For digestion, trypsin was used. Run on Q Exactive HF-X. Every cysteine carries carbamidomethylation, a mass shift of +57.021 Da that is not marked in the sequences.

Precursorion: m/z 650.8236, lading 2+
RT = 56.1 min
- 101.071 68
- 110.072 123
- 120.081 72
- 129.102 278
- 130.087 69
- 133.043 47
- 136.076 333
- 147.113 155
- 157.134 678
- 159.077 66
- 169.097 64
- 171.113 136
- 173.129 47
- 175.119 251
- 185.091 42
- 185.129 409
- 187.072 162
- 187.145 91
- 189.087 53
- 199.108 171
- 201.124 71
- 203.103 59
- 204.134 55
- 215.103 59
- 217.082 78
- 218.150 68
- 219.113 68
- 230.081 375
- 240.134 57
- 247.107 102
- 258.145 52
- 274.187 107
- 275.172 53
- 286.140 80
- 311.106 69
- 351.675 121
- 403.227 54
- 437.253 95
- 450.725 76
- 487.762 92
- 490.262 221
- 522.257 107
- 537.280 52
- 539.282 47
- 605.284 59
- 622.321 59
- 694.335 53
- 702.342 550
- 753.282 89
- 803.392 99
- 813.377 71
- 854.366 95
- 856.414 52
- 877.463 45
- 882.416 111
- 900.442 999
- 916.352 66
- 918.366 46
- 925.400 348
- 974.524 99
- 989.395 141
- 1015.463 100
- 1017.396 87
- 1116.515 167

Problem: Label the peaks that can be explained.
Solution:
900.442 y8
157.134 a2
702.342 y6
185.129 b2
175.119 y1
490.262 y4
199.108 int(PT)
1116.515 y10
171.113 int(PT-CO)
351.675 y6++
274.187 y2
1015.463 y9
803.392 y7
217.082 int(TD)
450.725 y8++
605.284 y5
403.227 y3
189.087 int(TD-CO)

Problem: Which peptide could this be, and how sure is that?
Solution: AITDPTPDSEVR (prob. 99%)

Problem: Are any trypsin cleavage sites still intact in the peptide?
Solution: No site was missed.

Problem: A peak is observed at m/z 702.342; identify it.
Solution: Assignment for m/z 702.342: y6, i.e. the last 6 residues (PDSEVR), charge 1+.

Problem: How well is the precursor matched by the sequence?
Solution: We calculate m/z 650.8226, so the error is +1.5 ppm.

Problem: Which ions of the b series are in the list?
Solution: b2.